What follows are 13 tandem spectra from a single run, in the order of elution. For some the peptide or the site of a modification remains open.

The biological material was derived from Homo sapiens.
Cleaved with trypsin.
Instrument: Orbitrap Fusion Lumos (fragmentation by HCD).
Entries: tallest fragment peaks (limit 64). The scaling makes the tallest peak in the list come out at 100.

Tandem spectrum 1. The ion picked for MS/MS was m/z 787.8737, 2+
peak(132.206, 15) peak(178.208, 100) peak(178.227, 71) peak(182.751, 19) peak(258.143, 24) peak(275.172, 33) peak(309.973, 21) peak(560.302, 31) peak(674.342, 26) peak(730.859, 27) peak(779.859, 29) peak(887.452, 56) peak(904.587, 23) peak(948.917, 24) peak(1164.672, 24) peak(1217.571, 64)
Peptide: DK(gg)DNTNVNADVQK
Posterior probability: 90%
Mods: a diglycine remnant of ubiquitin on K2; Molecular formula: C62H103N21O27; Explained intensity: 40%
Matched peaks: 258.143 [y2-NH3], 275.172 [y2], 560.302 [y5], 674.342 [y6], 887.452 [y8], 1217.571 [y11]

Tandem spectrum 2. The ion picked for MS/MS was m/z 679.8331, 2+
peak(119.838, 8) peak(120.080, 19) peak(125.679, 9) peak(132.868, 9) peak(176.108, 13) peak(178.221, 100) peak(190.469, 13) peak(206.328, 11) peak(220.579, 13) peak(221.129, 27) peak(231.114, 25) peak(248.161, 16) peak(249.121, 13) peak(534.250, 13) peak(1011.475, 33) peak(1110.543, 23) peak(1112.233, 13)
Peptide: FTVDEK(gg)NYTK
Posterior probability: 85%
Not ruled out: something unlisted (confidence 15%)
Mods: a diglycine remnant of ubiquitin on K6; Molecular formula: C60H91N15O21; Explained intensity: 44%
Matched peaks: 120.080 [imm(F)], 221.129 [a2], 231.114 [b2-H2O], 248.161 [y2], 249.121 [b2], 1011.475 [y7], 1110.543 [y8]

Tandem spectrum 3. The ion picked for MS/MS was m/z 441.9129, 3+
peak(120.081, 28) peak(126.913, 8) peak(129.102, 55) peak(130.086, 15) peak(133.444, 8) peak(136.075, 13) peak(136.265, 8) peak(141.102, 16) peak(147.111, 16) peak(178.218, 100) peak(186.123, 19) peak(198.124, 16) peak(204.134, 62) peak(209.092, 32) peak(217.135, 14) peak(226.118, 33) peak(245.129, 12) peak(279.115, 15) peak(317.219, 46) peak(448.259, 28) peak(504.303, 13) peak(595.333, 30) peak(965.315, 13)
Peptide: NKPFK(gg)FMLGK
Posterior probability: 95%
Mods: a diglycine remnant of ubiquitin on K5; Molecular formula: C62H98N16O14S; Explained intensity: 62%
Matched peaks: 120.081 [imm(F)], 129.102 [y1-H2O], 130.086 [y1-NH3], 147.111 [y1], 186.123 [y2-H2O], 204.134 [y2], 217.135 [internal PF-CO], 226.118 [b2-NH3], 245.129 [internal PF], 279.115 [internal FM], 317.219 [y3], 448.259 [y4], 595.333 [y5]

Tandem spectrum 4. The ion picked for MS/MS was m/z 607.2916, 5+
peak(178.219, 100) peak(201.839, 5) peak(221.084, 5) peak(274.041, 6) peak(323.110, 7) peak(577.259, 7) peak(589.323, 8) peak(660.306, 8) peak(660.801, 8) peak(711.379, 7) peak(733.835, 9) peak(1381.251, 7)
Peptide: (pyro)-QK(gg)GFHPHSKDPPLFC(cam)SC(cam)SHVTVVDR
Posterior probability: 30%
Not ruled out: (pyro)-QKGFHPHSK(gg)DPPLFC(cam)SC(cam)SHVTVVDR (confidence 25%); something unlisted (confidence 45%)
Matched peaks (first sequence): 589.323 [y5], 660.306 [y11++], 660.801 [y11++ isotope], 733.835 [y12++]

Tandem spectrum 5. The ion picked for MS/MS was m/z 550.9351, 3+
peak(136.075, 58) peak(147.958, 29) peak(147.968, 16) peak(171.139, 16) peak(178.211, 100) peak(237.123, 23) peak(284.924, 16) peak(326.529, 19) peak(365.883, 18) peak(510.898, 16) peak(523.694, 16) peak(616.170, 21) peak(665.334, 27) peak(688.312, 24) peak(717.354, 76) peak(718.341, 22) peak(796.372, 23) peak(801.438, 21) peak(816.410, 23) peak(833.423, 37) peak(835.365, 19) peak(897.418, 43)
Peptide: MK(gg)GQEFVDEIQGR
Posterior probability: 90%
Mods: a diglycine remnant of ubiquitin on K2; Molecular formula: C69H111N21O24S; Explained intensity: 21%
Matched peaks: 688.312 [b5], 717.354 [y6], 816.410 [y7], 835.365 [b6]

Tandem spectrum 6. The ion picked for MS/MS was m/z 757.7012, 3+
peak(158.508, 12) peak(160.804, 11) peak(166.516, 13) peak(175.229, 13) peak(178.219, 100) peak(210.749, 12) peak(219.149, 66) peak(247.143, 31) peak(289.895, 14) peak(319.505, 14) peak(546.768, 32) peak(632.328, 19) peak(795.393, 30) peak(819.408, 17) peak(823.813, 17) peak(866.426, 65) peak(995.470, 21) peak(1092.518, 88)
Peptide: FVLK(gg)NYGENPEAYNEELK
Posterior probability: 90%
Mods: a diglycine remnant of ubiquitin on K4; Molecular formula: C102H151N25O34; Explained intensity: 61%
Matched peaks: 219.149 [a2], 247.143 [b2], 546.768 [y9++], 632.328 [y5], 795.393 [y6], 866.426 [y7], 995.470 [y8], 1092.518 [y9]

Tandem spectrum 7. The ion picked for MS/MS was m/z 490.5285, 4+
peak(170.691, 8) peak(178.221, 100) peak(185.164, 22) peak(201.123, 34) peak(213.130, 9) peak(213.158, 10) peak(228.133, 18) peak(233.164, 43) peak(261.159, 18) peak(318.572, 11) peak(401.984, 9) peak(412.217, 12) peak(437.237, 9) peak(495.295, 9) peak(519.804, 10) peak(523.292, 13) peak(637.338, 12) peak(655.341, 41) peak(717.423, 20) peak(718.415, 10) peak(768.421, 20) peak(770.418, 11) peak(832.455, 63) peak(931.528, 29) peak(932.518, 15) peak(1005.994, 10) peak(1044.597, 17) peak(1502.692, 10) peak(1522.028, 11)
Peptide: DLKPSNIFLVDTK(gg)QVK
Posterior probability: 85%
Not ruled out: something unlisted (confidence 15%)
Mods: a diglycine remnant of ubiquitin on K13; Molecular formula: C88H147N23O27; Explained intensity: 63%
Matched peaks: 185.164 [internal LV-CO], 201.123 [a2], 213.158 [internal LV], 228.133 [internal NI], 233.164 [internal IF-CO], 261.159 [internal IF], 412.217 [internal PSNI], 437.237 [b4-NH3], 523.292 [b5-H2O], 637.338 [b6-H2O], 655.341 [b6], 717.423 [y5], 768.421 [b7], 832.455 [y6], 931.528 [y7], 1044.597 [y8]

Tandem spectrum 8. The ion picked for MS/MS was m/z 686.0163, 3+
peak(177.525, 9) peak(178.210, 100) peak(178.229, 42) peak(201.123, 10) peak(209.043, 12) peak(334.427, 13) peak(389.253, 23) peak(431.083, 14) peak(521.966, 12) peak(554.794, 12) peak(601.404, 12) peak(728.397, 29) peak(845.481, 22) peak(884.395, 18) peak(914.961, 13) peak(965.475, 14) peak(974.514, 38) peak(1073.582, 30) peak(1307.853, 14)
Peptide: AGTGENAPWVVEDELVK(gg)K
Posterior probability: 85%
Not ruled out: something unlisted (confidence 15%)
Mods: a diglycine remnant of ubiquitin on K17; Molecular formula: C90H142N24O31; Explained intensity: 39%
Matched peaks: 389.253 [y2], 601.404 [y4], 728.397 [y11++], 845.481 [y6], 884.395 [b9], 974.514 [y7], 1073.582 [y8]

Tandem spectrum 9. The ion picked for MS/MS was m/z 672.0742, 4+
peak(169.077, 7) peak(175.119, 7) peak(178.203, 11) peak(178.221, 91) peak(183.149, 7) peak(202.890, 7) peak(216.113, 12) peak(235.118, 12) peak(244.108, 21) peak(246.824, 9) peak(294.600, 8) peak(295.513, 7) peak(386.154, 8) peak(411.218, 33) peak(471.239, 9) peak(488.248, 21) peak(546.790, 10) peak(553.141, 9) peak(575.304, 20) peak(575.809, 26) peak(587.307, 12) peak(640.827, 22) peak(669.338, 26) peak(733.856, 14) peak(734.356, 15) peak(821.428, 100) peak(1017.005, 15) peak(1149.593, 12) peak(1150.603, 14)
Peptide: GWEK(gg)SQFLEEGMGGTIPHVSPER
Posterior probability: 90%
Mods: a diglycine remnant of ubiquitin on K4; Molecular formula: C117H177N33O38S; Explained intensity: 67%
Matched peaks: 175.119 [y1], 216.113 [a2], 235.118 [internal PH], 244.108 [b2], 411.218 [y7++], 488.248 [y4], 546.790 [y10++], 575.304 [y11++], 575.809 [y11++ isotope], 587.307 [y5], 640.827 [y12++], 669.338 [y13++], 733.856 [y14++], 734.356 [y14++ isotope], 821.428 [y7], 1149.593 [y11], 1150.603 [y11 isotope]

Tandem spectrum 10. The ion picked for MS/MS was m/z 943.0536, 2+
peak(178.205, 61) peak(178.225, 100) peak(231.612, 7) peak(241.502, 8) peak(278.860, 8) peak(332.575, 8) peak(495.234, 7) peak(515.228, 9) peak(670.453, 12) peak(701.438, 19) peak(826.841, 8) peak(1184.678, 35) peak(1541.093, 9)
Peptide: K(gg)IVFVPGC(cam)SIPLTIVK
Posterior probability: 60%
Not ruled out: something unlisted (confidence 40%)
Matched peaks: 515.228 [internal PGC(cam)SI], 670.453 [y6], 701.438 [b5], 1184.678 [y11]

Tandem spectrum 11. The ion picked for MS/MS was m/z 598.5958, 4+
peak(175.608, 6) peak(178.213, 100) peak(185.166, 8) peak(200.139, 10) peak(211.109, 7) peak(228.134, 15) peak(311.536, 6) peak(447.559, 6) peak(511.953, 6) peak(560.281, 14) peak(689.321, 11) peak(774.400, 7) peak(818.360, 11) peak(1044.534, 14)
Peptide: LNLVVKPLEK(gg)VLLEEGEAQR
Posterior probability: 45%
Not ruled out: LNLVVK(gg)PLEKVLLEEGEAQR (confidence 45%)
Matched peaks (first sequence): 200.139 [a2], 211.109 [b2-NH3], 228.134 [b2], 560.281 [y5], 689.321 [y6], 818.360 [y7], 1044.534 [y9]

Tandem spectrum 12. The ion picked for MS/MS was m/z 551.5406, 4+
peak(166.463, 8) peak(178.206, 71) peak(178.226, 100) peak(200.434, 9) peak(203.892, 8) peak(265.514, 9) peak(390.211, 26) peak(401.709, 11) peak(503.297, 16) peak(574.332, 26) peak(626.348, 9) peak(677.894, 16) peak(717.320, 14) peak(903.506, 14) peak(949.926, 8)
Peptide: MDKVGDALEEVLSK(gg)ALSQR
Posterior probability: 90%
Mods: a diglycine remnant of ubiquitin on K14; Molecular formula: C92H159N27O33S; Explained intensity: 28%
Matched peaks: 390.211 [y3], 503.297 [y4], 574.332 [y5], 717.320 [b7], 903.506 [y7]

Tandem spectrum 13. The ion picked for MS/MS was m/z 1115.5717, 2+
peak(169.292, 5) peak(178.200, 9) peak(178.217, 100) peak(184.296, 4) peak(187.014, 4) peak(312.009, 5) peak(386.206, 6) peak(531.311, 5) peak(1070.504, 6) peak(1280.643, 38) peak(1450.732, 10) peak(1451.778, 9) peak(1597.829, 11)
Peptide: TALM(ox)SLFGIPLWYFSQSPR
Posterior probability: 60%
Not ruled out: something unlisted (confidence 40%)
Matched peaks: 1070.504 [y8], 1280.643 [y10], 1450.732 [y12], 1597.829 [y13]